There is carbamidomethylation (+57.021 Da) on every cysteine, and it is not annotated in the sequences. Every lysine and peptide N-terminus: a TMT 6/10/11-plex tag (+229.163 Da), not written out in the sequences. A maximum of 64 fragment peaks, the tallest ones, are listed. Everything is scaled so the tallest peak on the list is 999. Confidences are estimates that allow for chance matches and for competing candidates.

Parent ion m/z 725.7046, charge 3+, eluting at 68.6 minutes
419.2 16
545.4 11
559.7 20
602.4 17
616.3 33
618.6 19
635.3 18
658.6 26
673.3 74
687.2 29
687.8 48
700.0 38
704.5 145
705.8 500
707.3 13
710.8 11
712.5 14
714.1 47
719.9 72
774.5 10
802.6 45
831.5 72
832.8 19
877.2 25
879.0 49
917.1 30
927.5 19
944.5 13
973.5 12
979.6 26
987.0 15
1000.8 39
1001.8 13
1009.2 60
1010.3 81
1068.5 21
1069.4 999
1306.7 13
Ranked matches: no confident match
Measured neutral mass: 2174.092 Da

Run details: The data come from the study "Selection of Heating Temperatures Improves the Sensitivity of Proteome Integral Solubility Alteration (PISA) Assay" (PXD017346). Organism of origin: Homo sapiens. Recorded for this sample: material: cell line lysate. Cleaved with trypsin. The fragmentation method was CID, and the measurements were made on Orbitrap Fusion. Fragment tolerance: 0.5 m/z.